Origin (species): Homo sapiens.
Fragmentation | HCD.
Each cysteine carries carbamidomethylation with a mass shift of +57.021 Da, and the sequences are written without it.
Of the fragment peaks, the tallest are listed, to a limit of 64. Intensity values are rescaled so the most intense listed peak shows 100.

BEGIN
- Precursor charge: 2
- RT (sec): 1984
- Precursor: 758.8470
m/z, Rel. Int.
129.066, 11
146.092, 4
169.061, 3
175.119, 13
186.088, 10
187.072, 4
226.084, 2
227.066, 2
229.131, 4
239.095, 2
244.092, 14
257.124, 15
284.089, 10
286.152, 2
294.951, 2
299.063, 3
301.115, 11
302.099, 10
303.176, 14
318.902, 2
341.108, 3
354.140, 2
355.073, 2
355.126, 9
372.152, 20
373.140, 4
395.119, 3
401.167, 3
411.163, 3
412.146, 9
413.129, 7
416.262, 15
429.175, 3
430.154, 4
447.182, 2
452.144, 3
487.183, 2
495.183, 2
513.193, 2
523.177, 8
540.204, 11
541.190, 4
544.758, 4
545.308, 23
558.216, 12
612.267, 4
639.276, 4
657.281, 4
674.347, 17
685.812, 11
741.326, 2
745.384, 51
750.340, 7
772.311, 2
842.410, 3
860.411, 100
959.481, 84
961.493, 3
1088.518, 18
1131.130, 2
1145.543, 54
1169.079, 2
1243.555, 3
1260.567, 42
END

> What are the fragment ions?
b2 129.066
internal GE-H2O 169.061
y1 175.119
internal GQ 186.088
internal GE 187.072
a3 229.131
internal QD 244.092
b3 257.124
internal DGE-H2O 284.089
y2-NH3 286.152
internal GQD 301.115
internal DGE 302.099
y2 303.176
b4-H2O 354.140
b4-NH3 355.126
b4 372.152
internal DGEV 401.167
b5-H2O 411.163
b5-NH3 412.146
y3 416.262
b5 429.175
internal QDGE 430.154
b6-H2O 540.204
b6-NH3 541.190
y4 545.308
b6 558.216
b7-H2O 639.276
b7 657.281
y5 674.347
y12-H2O++ 685.812
y6 745.384
precursor-NH3++ 750.340
b8 772.311
y7 860.411
y8 959.481
y9 1088.518
y10 1145.543
y11-NH3 1243.555
y11 1260.567

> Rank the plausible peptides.
AGQDGEVDAEELQR
Confidence in the match: 0.99
Close rivals: nothing close

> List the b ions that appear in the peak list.
b2, b3, b4, b5, b6, b7 and b8.